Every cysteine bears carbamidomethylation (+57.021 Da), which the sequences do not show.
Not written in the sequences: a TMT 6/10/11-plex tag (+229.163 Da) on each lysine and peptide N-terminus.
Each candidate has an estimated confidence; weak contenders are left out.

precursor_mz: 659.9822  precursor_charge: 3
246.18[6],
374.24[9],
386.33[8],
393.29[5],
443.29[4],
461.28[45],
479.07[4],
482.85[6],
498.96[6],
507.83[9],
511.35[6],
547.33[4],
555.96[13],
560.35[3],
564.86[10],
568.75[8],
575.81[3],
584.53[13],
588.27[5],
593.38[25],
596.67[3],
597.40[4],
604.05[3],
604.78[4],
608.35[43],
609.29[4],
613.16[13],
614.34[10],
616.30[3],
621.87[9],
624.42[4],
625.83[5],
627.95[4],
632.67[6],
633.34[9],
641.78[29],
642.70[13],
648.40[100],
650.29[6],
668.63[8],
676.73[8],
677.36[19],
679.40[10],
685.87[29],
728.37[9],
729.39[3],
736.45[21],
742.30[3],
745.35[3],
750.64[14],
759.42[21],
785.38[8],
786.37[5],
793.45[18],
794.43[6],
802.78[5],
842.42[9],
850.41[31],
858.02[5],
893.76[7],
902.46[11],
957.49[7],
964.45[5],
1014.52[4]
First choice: GVGGNNGGN(+0.98)GNGGGAFSQAR
Assignment confidence: 0.95
Calculated mass: 1976.9252 Da | Bonds covered: 15 of 19 | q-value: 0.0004 | From protein: Transcription factor Sp1 (SP1, P08047) | Residues: 20-39
Explained peaks: y2 +AR at 246.18; y3 +Q at 374.24; y4 +S at 461.28; y5 +F at 608.35; y6 +A at 679.40; y7 +G at 736.45; y8 +G at 793.45; y9 +G at 850.41; y10 +N at 964.45; y10++ at 482.85; y11++ +G at 511.35; y12++ +N(+0.98) at 568.75; y14++ +GG at 625.83; b2 +GV at 386.33; b6 at 728.37; b7 +G at 785.38; b8 +G at 842.42; b9 +N(+0.98) at 957.49; b10 +G at 1014.52; b10++ at 507.83; b11++ +N at 564.86; b12++ +G at 593.38; b13++ +G at 621.87; b14++ +G at 650.29; b15++ +A at 685.87; b19++ at 902.46; b11-H2O++ at 555.96; b12-H2O++ at 584.53; b16-H2O++ at 750.64; b14-H2O++ or b14-NH3++ at 641.78; b16++ or y17-H2O++ at 759.42; y5 isotope at 609.29; b6 isotope at 729.39; y8 isotope at 794.43

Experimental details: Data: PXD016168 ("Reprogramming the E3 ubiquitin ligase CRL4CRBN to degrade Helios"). The sample material stems from Homo sapiens. The sample: run type: fraction series; strain: Jurkat; material: cells; health: T-cell acute lymphoblastic leukemia cell line; time: 4 hours; tmt channels: vehicle (DMSO) x3, ALV1 1 µM, ALV2 1 µM; fraction: 6. Protein digestion was performed with trypsin. MS2 spectra: CID, acquired on Orbitrap Fusion Lumos. Fragment tolerance: 0.5 m/z.